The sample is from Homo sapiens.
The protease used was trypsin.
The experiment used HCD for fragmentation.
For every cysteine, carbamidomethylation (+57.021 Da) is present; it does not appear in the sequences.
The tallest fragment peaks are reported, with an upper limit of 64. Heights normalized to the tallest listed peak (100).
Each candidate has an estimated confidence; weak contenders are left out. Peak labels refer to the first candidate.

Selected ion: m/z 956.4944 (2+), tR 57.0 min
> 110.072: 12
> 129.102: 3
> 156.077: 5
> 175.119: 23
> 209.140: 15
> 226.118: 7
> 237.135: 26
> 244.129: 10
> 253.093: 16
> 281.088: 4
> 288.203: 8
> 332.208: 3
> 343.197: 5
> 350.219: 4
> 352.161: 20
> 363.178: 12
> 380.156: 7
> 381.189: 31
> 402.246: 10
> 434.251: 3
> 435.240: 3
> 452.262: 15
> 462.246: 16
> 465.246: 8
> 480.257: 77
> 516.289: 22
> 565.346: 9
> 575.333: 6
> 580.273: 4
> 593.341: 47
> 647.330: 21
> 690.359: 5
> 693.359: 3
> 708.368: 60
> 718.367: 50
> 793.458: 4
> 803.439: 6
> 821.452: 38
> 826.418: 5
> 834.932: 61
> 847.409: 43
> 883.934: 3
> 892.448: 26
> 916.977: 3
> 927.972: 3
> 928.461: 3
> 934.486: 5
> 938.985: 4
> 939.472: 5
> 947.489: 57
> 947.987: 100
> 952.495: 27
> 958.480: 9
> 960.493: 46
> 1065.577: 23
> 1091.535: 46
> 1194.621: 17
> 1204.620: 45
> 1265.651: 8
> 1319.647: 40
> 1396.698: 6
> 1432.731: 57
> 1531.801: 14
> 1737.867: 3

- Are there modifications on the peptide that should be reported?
  The answer is no.

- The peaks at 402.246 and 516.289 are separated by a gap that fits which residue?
  Measured gap 114.043 versus residue mass 114.043: a match to asparagine (N).

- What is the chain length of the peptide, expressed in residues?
  It contains 16 residues.

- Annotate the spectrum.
  parent-NH3++ 947.987
b4 480.257
y14++ 834.932
b6 708.368
parent-H2O++ 947.489
y12 1432.731
y6 718.367
b5 593.341
y9 1091.535
y8 960.493
y10 1204.620
y7 847.409
y11 1319.647
b7 821.452
b3 381.189
b8 952.495
internal HV 237.135
y15++ 892.448
y1 175.119
b9 1065.577
y4 516.289
y5 647.330
internal DHV 352.161
b10 1194.621
b4-H2O 462.246
internal DH 253.093
a4 452.262
internal HV-CO 209.140
y13 1531.801
H immonium 110.072
b3-H2O 363.178
b2 244.129
y3 402.246
a5 565.346
y2 288.203
internal DHVL 465.246
b11 1265.651
b2-H2O 226.118
b5-H2O 575.333
b12 1396.698
b7-H2O 803.439
b6-H2O 690.359
b8-H2O 934.486
y14-NH3++ 826.418
a7 793.458
internal HVL 350.219
y15-NH3++ 883.934
b15 1737.867

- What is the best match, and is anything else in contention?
  KDHVLDLMLEAMNNLR (0.99)

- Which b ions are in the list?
  b2, b3, b4, b5, b6, b7, b8, b9, b10, b11, b12 and b15.